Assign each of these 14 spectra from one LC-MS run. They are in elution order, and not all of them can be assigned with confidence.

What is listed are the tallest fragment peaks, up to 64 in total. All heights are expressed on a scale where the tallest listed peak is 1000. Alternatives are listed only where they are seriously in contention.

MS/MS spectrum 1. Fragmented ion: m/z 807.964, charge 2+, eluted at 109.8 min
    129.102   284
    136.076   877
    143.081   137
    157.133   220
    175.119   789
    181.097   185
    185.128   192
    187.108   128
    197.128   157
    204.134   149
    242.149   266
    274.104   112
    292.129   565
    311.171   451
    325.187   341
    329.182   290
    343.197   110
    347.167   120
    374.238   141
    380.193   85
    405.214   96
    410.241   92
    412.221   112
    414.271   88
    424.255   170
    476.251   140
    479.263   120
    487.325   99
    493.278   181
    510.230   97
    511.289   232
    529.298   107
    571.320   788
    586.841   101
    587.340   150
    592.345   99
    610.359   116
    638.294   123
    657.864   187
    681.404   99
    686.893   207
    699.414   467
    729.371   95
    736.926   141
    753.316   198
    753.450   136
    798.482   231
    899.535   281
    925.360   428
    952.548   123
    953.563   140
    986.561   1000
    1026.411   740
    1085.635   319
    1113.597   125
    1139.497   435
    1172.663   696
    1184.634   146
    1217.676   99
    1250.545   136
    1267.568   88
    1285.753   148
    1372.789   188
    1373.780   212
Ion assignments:
y1 +R 175.119
y5 571.320
y6 +K 699.414
y7 +V 798.482
y8 +T 899.535
y9 +S 986.561
y10 +V 1085.635
y11 +S 1172.663
y11++ 586.841
y12 +L 1285.753
y13 +S 1372.789
y13++ 686.893
b2 +AA 143.081
b3 +V 242.149
b4 +S 329.182
b6 +LS 529.298
y6-H2O 681.404
b4-H2O 311.171
b5-H2O 424.255
b6-H2O 511.289
b7-H2O 610.359
LA-CO internal 157.133
LA internal 185.128
VS internal 187.108
y11++ isotope 587.340
Leading candidate: AAVSLSVSTVKPLADR as its M+1 isotope [99%]

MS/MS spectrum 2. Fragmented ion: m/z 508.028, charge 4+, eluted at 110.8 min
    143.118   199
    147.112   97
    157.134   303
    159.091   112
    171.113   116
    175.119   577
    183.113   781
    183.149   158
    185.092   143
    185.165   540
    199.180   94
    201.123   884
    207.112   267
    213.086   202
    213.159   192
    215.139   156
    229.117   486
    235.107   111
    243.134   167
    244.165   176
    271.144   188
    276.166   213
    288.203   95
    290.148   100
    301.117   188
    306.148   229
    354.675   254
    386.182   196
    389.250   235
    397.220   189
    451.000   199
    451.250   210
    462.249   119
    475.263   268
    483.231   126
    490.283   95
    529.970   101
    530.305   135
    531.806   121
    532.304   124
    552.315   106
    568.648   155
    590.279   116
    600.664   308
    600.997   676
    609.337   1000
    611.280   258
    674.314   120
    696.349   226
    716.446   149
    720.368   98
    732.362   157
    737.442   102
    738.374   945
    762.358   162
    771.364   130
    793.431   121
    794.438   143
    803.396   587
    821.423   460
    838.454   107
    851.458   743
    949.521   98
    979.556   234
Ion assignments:
y1 +R 175.119
y2 +T 276.166
y3 +L 389.250
y4 +Y 552.315
y5 +G 609.337
y6 +E 738.374
y7 +I 851.458
y8 +K 979.556
y8++ 490.283
y12++ 737.442
y13++ +N 794.438
y13+++ 529.970
y15+++ +PD 600.664
b2 +LD 229.117
y6-H2O 720.368
a2 201.123
PDNR internal 483.231
y13+++ isotope 530.305
y15+++ isotope 600.997
Leading candidate: LDPDNRQPLKIEGYLTR as its M+1 isotope [98%]

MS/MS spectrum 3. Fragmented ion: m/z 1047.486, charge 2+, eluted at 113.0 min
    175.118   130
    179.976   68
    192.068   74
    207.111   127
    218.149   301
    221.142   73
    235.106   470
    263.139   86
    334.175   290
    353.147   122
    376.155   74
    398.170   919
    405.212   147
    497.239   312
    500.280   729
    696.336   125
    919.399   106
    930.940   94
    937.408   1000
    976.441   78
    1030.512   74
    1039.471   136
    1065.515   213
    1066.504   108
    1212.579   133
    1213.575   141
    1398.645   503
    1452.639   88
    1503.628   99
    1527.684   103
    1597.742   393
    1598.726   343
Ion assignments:
y2 +AK 218.149
y8 937.408
y9 +K 1065.515
y10 +F 1212.579
y12 +GE 1398.645
y14 +AQ 1597.742
b2 +YA 235.106
b3 +Y 398.170
b4 +V 497.239
b6 +AQ 696.336
y8-H2O 919.399
a2 207.111
YV internal 263.139
AYV internal 334.175
EFK internal 405.212
y10 isotope 1213.575
Leading candidate: YAYVAQGEFKPGC(+57.02)FED(+14.02)AK [25%]; or YAYVAQGEFKPGC(+57.02)FE(+14.02)DAK [10%]
The site of the modification is ambiguous.

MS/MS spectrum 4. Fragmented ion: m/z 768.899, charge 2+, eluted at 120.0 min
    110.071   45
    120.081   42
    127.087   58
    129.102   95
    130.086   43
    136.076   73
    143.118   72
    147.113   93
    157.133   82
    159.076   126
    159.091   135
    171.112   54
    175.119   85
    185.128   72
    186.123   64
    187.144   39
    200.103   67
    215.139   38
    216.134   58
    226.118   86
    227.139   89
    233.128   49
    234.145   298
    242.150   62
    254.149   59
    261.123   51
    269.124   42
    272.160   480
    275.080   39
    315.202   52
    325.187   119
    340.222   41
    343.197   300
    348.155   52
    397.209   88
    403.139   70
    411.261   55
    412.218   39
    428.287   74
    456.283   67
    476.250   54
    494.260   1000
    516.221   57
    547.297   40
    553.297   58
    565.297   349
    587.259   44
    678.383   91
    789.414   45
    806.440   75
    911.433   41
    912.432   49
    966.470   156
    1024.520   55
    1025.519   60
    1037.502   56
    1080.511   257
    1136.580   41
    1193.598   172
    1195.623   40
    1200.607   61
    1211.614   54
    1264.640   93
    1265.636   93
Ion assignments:
y1 +K 147.113
y2 +S 234.145
y3 +Y 397.209
y4 +P 494.260
y5 +A 565.297
y6 +I 678.383
y7 +Q 806.440
y8 +C(+57.02) 966.470
y9 +N 1080.511
y10 +L 1193.598
y11 +A 1264.640
b2 +TG 159.076
b3 +L 272.160
b4 +A 343.197
b5 +L 456.283
y1-H2O 129.102
y1-NH3 130.086
y2-H2O 216.134
y4-H2O 476.250
y7-NH3 789.414
b3-H2O 254.149
b4-H2O 325.187
b6-NH3 553.297
b10-H2O 1024.520
a4 315.202
a5 428.287
GL-CO internal 143.118
LA-CO internal 157.133
GL internal 171.112
LA internal 185.128
PY-CO internal 233.128
QI internal 242.150
PY internal 261.123
NC(+57.02) internal 275.080
PYS internal 348.155
NC(+57.02)Q internal 403.139
LNC(+57.02)Q internal 516.221
Y immonium 136.076
b10-H2O isotope 1025.519
y11 isotope 1265.636
Leading candidate: TGLALNC(+57.02)QIAPYSK as its M+1 isotope [99%]

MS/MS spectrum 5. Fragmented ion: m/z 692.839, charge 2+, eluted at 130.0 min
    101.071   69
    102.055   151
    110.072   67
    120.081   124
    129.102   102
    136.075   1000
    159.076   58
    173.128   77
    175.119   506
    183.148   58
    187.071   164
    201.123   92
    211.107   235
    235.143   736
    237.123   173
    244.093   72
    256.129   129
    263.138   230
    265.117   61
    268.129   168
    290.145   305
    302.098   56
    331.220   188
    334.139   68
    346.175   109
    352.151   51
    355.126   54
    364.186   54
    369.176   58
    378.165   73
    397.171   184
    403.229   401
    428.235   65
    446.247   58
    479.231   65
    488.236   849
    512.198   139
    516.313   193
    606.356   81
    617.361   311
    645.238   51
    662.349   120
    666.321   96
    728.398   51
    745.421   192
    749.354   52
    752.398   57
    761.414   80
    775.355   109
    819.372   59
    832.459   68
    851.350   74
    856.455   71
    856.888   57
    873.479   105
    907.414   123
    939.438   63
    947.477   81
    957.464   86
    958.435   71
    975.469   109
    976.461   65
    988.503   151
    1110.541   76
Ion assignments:
y1 +R 175.119
y6 662.349
y7 +V 761.414
y8 +A 832.459
y9 +D 947.477
y10 +Y 1110.541
b3-H2O 256.129
VYD internal 378.165
E immonium 102.055
Y immonium 136.075
Leading candidate: SSVYDAVSASLER as its M+1 isotope [85%]

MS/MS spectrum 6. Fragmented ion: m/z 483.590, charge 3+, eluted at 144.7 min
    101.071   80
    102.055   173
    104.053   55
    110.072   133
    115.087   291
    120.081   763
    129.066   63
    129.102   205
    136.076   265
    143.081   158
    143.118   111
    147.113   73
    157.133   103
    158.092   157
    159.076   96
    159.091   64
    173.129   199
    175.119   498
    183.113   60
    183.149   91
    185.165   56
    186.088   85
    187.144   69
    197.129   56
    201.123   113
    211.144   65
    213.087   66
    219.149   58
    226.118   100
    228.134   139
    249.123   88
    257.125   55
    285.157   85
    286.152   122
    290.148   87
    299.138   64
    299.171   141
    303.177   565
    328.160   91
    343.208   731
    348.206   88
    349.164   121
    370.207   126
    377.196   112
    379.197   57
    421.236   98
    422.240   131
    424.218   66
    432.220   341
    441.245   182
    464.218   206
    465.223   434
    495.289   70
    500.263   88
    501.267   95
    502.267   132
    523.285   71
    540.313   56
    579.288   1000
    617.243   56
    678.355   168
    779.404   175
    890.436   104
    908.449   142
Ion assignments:
y1 +R 175.119
y2 +Q 303.177
y3 +E 432.220
y4 +F 579.288
y4++ 290.148
y5 +V 678.355
y6 +T 779.404
y7 +E 908.449
b2 +AA 143.081
b4 +LN 370.207
b5 +A 441.245
b6 +V 540.313
y1-NH3 158.092
y2-NH3 286.152
y7-H2O 890.436
b5-NH3 424.218
b6-NH3 523.285
a2 115.087
TV-CO internal 173.129
TV-H2O internal 183.113
NA internal 186.088
TV internal 201.123
LN internal 228.134
NAV internal 285.157
ALN internal 299.171
Q immonium 101.071
E immonium 102.055
F immonium 120.081
Leading candidate: AALNAVETVFEQR as its M+1 isotope [99%]

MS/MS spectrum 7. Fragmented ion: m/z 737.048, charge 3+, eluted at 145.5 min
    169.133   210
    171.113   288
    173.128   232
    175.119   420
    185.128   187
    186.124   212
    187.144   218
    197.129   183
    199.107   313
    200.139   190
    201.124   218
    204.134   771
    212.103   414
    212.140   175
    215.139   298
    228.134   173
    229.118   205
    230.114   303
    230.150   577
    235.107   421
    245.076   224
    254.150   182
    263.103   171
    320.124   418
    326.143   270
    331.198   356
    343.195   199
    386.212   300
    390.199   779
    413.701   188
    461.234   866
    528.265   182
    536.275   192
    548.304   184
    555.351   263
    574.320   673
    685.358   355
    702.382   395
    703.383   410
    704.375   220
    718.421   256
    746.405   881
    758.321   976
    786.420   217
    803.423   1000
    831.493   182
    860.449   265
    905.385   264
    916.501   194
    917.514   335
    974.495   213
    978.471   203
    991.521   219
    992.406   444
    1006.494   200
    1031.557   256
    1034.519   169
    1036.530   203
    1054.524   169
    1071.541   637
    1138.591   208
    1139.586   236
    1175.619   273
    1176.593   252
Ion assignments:
y2 +GK 204.134
y4 +GE 390.199
y5 +A 461.234
y6 +L 574.320
y7 +Q 702.382
y8 +T 803.423
b2 +TK 230.150
b3 +T 331.198
y2-H2O 186.124
y7-NH3 685.358
b2-H2O 212.140
LTQ internal 343.195
y7 isotope 703.383
Leading candidate: TKTPTLDEFGSNLTQLAGEGK as its M+2 isotope [90%]

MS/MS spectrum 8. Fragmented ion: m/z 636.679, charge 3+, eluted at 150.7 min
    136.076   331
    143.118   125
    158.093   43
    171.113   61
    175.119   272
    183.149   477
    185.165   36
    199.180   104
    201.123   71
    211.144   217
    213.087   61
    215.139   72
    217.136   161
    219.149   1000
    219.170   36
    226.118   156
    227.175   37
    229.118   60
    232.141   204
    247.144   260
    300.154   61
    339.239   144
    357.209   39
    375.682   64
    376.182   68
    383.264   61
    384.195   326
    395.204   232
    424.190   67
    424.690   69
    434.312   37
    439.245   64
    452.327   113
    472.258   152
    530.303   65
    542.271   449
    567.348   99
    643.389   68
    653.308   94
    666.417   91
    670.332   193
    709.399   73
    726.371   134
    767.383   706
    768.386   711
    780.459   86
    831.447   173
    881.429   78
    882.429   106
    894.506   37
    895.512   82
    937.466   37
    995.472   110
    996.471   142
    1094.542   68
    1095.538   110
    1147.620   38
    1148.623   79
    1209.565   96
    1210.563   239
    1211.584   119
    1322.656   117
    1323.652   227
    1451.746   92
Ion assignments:
y1 +R 175.119
y2 +G 232.141
y3 +Y 395.204
y4 +F 542.271
y5 +Q 670.332
y6 +P 767.383
y6++ 384.195
y7 +N 881.429
y8 +N 995.472
y9 +V 1094.542
y10 +D 1209.565
y11 +L 1322.656
b2 +VF 247.144
y1-NH3 158.093
y5-NH3 653.308
y6-NH3++ 375.682
a2 219.149
PI-CO internal 183.149
LD-CO internal 201.123
PI internal 211.144
PQ internal 226.118
LD internal 229.118
PIK internal 339.239
PIKLD internal 567.348
PIKLDV internal 666.417
Y immonium 136.076
y6-NH3++ isotope 376.182
y6 isotope 768.386
y7 isotope 882.429
y8 isotope 996.471
y9 isotope 1095.538
y10 isotope 1210.563
y11 isotope 1323.652
Leading candidate: VFPIKLDVNNPQFYGR as its M+1 isotope [90%]; or VFPIKLDVN(+0.98)NPQFYGR [5%]
Deamidation and a 13C precursor both add about 1 Da.

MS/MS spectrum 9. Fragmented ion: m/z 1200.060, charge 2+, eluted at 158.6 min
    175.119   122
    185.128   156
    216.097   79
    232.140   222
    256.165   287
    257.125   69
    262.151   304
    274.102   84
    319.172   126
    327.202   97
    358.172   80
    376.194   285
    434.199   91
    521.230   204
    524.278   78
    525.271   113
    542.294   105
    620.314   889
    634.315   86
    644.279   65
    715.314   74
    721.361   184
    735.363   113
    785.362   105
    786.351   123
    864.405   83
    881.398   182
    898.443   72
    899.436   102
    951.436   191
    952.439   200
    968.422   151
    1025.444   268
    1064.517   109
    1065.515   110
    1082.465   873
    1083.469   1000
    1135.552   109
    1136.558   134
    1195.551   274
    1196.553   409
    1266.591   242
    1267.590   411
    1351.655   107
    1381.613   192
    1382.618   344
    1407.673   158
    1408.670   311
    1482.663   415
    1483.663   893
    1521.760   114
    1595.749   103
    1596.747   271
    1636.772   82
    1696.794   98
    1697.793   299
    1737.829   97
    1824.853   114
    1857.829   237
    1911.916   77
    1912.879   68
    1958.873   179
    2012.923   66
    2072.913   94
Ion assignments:
y1 +R 175.119
y2 +S 262.151
y4 +GD 434.199
y5 +S 521.230
y6 +L 634.315
y7 +T 735.363
y8 +E 864.405
y9 +S 951.436
y10 +L 1064.517
y11 +A 1135.552
y14 +GSQ(+0.98) 1408.670
y15 +L 1521.760
y16 +D 1636.772
y17 +T 1737.829
y18 +S 1824.853
y20 +TS 2012.923
b3 +ADS 274.102
b7-H2O 644.279
y9 isotope 952.439
y10 isotope 1065.515
y11 isotope 1136.558
Leading candidate: ADSITSSTDLGSQ(+0.98)ALSETLSGDSR [90%]

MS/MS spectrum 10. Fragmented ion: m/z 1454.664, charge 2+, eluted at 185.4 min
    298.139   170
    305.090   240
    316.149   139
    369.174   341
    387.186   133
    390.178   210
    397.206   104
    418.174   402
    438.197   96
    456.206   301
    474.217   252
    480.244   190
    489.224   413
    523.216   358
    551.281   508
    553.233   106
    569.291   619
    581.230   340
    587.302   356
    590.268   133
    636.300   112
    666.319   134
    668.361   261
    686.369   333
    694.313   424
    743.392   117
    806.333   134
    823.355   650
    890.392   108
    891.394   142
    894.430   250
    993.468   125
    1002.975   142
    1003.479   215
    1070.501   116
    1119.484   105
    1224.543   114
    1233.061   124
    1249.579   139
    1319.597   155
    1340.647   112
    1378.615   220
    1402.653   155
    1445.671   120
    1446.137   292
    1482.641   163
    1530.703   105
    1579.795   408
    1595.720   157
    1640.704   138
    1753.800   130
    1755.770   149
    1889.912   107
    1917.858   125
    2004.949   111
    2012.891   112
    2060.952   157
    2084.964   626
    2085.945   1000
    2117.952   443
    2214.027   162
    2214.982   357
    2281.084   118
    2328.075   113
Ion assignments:
y4 489.224
y5 +T 590.268
y7 +N(+0.98)W 891.394
y11 1249.579
y12 +E 1378.615
y14 +FD 1640.704
y15 +L 1753.800
y18 +PAY 2084.964
b5 581.230
b6 +L 694.313
b7 +E 823.355
b7-NH3 806.333
a6 666.319
EPA internal 298.139
Leading candidate: NDVDHLEPAYLFDEGSTIN(+0.98)WTPC(+57.02)GR as its M+1 isotope [85%]

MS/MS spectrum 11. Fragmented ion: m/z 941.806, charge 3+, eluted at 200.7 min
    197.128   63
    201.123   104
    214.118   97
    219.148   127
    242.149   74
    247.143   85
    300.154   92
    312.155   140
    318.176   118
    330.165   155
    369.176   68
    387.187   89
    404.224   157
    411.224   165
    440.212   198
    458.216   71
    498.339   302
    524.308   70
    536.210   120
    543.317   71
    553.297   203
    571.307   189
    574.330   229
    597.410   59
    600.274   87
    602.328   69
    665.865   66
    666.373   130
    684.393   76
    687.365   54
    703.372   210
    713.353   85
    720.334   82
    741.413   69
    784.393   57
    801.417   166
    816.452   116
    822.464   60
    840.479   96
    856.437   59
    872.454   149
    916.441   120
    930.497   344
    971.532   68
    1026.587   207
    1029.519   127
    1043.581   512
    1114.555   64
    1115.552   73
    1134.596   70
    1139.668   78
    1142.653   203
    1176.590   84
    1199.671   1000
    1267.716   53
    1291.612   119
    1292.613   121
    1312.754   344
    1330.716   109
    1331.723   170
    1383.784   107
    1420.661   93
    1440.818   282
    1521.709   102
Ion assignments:
y3 +GKN 318.176
y6 +ANV 602.328
y8 +AQ 801.417
y9 +A 872.454
y10 +V 971.532
b2 +FV 247.143
y7-NH3 713.353
y8-NH3 784.393
a2 219.148
Leading candidate: FVLGEGIEKEESDFAAEVAAQANVGKN as its M+1 isotope [60%]

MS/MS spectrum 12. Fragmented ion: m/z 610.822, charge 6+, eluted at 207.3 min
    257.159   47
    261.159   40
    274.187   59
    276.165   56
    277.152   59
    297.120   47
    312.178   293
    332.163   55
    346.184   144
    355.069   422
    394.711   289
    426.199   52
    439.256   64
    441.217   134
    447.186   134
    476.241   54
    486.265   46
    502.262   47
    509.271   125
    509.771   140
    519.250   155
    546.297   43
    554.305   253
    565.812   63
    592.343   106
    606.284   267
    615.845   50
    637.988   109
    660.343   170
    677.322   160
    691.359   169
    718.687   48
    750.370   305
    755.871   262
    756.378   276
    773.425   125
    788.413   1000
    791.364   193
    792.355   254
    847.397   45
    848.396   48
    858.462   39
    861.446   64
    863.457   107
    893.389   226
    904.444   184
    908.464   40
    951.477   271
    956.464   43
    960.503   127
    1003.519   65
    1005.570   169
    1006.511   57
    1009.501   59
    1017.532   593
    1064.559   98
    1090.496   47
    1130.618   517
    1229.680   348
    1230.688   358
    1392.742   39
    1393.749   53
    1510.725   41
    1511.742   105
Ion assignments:
y2 +HR 312.178
y3 +E 441.217
y4 +L 554.305
y5 +H 691.359
y5++ 346.184
y6 +P 788.413
y6++ 394.711
y7 +Y 951.477
y7++ 476.241
y8 +I 1064.559
y12 1510.725
y12++ 755.871
b5 592.343
b9 1017.532
b9++ 509.271
b10 +I 1130.618
b10++ 565.812
b11 +V 1229.680
b12 +Y 1392.742
b14-NH3++ 773.425
AGK internal 257.159
YL internal 277.152
PNVD internal 426.199
PFSD internal 447.186
b9++ isotope 509.771
y12++ isotope 756.378
b11 isotope 1230.688
b12 isotope 1393.749
Leading candidate: LLLDHPNVDIVYLGGQGSAGKPFSDIYPHLEHR as its M+2 isotope [90%]

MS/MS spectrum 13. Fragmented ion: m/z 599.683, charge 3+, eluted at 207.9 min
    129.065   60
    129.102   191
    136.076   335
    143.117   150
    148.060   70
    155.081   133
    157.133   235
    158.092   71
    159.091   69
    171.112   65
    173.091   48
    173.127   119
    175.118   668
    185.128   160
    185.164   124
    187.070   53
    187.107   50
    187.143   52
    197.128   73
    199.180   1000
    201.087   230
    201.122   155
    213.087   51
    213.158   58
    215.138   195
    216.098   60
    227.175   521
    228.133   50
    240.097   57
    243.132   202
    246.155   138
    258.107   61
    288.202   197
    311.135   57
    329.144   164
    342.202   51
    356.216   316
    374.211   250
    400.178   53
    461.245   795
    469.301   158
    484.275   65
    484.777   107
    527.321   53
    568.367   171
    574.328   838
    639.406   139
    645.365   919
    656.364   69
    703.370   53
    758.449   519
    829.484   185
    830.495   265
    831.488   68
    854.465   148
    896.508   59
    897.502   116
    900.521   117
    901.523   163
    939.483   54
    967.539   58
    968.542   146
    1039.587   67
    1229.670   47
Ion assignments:
y1 +R 175.118
y2 +A 246.155
y3 +Q 374.211
y4 +S 461.245
y5 +L 574.328
y6 +A 645.365
y7 +L 758.449
y8 +A 829.484
y9 +A 900.521
b2 +LL 227.175
b3 +E 356.216
b4 +L 469.301
b5 +V 568.367
b6 +A 639.406
b8 +EQ 896.508
b9 +A 967.539
y1-NH3 158.092
a2 199.180
VA-CO internal 143.117
AL-CO internal 157.133
VA internal 171.112
AE-CO internal 173.091
LS-CO internal 173.127
AL internal 185.128
LV-CO internal 185.164
AE internal 201.087
LS internal 201.122
LV internal 213.158
LE-CO internal 215.138
SQ internal 216.098
EQ-H2O internal 240.097
LE internal 243.132
EQ internal 258.107
AEQ-H2O internal 311.135
AEQ internal 329.144
ELV internal 342.202
AEQA internal 400.178
y8 isotope 830.495
y9 isotope 901.523
b9 isotope 968.542
Leading candidate: LLELVAEQAALALSQAR as its M+1 isotope [99%]

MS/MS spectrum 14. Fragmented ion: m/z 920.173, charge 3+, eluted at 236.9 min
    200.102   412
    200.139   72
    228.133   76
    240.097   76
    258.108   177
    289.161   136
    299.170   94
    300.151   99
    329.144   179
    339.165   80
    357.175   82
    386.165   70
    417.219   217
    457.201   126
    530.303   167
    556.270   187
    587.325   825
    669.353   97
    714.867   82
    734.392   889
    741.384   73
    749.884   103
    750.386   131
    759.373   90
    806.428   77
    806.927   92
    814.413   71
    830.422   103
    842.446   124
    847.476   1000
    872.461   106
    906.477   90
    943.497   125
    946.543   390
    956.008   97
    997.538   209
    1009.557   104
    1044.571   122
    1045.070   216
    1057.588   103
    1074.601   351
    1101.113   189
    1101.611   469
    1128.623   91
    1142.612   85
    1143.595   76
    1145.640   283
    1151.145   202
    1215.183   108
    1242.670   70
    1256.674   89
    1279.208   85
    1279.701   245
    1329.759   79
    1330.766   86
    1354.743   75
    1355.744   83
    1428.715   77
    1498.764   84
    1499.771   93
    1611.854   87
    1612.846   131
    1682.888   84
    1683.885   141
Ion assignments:
y2 +NR 289.161
y3 +Q 417.219
y4 +L 530.303
y5 +G 587.325
y6 +F 734.392
y7 +L 847.476
y8 +V 946.543
y9 +Q 1074.601
y10 +A 1145.640
y12 +AL 1329.759
y19++ 1044.571
y20++ +L 1101.113
b2 +AQ 200.102
b3 +E 329.144
b4 +Q 457.201
b5 +V 556.270
b6 +L 669.353
b9 +ATR 997.538
b14 1498.764
b14++ 749.884
b15 +L 1611.854
b15++ 806.428
b16 +A 1682.888
y10-NH3 1128.623
QV-CO internal 200.139
QV internal 228.133
QE-H2O internal 240.097
QE internal 258.108
AQV internal 299.170
EQV-H2O internal 339.165
EQV internal 357.175
QEQ internal 386.165
b14++ isotope 750.386
b15++ isotope 806.927
y19++ isotope 1045.070
y20++ isotope 1101.611
y12 isotope 1330.766
b14 isotope 1499.771
b15 isotope 1612.846
b16 isotope 1683.885
Leading candidate: AQEQVLATRPFADALAQVLFGLQNR as its M+2 isotope [99%]

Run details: Recorded for this sample: organism: cyanobacterial consortium (Candidatus Phormidium alkaliphilum with heterotrophic bacteria); material: cell pellet; treatment: 13C-bicarbonate (2% 13C); setting: stirred photobioreactor, 16:8 h light:dark. The digesting enzyme was trypsin. MS instrument: Q Exactive | fragmentation: HCD.